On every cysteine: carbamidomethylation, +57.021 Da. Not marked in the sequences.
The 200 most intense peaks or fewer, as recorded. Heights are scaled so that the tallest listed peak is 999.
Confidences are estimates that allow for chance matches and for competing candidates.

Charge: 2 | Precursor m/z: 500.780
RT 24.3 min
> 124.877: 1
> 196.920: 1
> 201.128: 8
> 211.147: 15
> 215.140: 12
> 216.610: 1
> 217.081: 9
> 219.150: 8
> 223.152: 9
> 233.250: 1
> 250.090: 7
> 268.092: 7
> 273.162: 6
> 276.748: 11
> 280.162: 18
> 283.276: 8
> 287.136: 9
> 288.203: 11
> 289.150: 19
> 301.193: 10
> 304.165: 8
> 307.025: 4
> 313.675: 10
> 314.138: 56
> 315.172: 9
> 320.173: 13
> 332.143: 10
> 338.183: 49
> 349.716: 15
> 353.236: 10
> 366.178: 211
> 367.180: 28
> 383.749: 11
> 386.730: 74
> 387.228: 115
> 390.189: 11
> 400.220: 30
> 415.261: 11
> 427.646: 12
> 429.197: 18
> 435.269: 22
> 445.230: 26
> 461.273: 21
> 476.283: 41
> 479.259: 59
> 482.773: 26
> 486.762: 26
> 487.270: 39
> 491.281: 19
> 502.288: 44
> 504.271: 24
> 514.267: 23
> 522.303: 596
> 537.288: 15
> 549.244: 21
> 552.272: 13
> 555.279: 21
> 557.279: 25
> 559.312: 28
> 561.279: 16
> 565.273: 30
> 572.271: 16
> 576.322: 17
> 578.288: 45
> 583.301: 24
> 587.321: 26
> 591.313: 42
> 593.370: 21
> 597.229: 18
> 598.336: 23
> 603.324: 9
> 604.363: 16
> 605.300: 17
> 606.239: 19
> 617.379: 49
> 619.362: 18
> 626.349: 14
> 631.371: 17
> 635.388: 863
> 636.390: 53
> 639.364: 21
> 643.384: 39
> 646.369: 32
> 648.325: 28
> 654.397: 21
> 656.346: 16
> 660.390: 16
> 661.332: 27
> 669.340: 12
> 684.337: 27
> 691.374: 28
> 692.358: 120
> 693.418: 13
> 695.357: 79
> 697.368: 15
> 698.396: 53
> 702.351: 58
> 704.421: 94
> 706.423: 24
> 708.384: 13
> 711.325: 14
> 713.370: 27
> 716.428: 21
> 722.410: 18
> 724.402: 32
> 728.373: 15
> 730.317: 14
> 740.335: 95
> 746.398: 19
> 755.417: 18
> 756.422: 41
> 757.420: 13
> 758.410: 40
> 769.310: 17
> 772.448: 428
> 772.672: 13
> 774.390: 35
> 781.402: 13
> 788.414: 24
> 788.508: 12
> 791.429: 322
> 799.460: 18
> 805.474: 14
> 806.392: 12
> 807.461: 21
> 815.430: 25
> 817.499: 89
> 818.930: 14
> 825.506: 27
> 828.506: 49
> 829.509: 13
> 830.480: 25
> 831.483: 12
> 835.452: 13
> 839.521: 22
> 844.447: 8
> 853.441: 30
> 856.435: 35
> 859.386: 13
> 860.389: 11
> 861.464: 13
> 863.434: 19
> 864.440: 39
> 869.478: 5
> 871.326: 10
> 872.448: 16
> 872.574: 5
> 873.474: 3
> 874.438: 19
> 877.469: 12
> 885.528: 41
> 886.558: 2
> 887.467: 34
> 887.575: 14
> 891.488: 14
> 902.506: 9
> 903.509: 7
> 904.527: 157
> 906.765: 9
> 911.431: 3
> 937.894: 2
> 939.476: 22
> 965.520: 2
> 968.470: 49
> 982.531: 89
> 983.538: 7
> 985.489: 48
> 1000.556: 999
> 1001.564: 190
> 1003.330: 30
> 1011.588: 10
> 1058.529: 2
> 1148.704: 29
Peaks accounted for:
- y2, 288.203
- a3, 338.183
- b3, 366.178
- b3 isotope, 367.180
- y6^2+, 386.730
- y3, 435.269
- int. LSFL, 461.273
- b4, 479.259
- y4, 522.303
- y5-18, 617.379
- y5, 635.388
- y5 isotope, 636.390
- b6-18, 695.357
- b6, 713.370
- y6-17, 755.417
- y6, 772.448
- y7, 885.528
- p, 1000.556
- p isotope, 1001.564
ID: (fo)-SIHLSFLR
Match confidence: favoured, 65%
Not ruled out: S(fo)IHLSFLR (outside chance, 20%)
Protein: Glutamate receptor ionotropic, NMDA 1 (Grin1, P35438)
Observed mass: 999.545 Da

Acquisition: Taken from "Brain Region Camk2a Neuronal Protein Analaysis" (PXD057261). organism=Mus musculus. Conditions of this sample: extract: BONCAT-labelled protein enrichment (DBCO beads). The proteins underwent trypsin digestion. Instrument: timsTOF Pro.